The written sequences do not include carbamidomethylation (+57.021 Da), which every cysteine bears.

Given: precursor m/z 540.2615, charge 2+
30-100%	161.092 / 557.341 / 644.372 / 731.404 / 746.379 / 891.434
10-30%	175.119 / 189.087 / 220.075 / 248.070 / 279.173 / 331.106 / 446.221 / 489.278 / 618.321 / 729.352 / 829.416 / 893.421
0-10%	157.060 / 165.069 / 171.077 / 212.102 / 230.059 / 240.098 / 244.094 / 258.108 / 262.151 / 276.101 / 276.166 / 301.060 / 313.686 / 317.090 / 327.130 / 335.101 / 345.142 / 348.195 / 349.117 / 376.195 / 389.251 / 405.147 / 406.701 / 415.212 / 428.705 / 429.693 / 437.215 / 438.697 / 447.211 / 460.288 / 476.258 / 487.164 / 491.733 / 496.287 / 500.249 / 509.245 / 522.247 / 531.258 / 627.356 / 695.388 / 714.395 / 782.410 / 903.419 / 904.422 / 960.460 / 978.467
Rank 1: TSCSSPALTR (confidence 99%)
Mods: only the fixed ones
Calculated mass: 1078.5077 Da
Precursor mass error: +0.7 ppm
Intensity explained: 67%
Bonds covered: 9 of 9
Neutral mass: 1078.508 Da
Explained peaks: 175.119 (y1 +R), 276.166 (y2 +T), 389.251 (y3 +L), 460.288 (y4 +A), 557.341 (y5 +P), 279.173 (y5++), 644.372 (y6 +S), 731.404 (y7 +S), 891.434 (y8 +C), 446.221 (y8++), 978.467 (y9 +S), 189.087 (b2 +TS), 349.117 (b3 +C), 313.686 (y6-H2O++), 437.215 (y8-H2O++), 960.460 (y9-H2O), 171.077 (b2-H2O), 331.106 (b3-H2O), 161.092 (a2), 531.258 (p-H2O++), 220.075 (internal SC-CO), 230.059 (internal SC-H2O), 248.070 (internal SC), 317.090 (internal SCS-H2O), 335.101 (internal SCS)
Looks chimeric with: STM[Oxidation]QELNSR [z=2] - 262.151 (y2), 376.195 (y3), 489.278 (y4), 618.321 (y5), 746.379 (y6)

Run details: Organism: Nicotiana benthamiana. Sample conditions: material: leaf; treatment: AZD-8055 (TOR inhibitor); dose: 10 µM. Enzymatic digestion was performed using trypsin. The peptide ions were fragmented by HCD; the mass spectrometer was Q Exactive.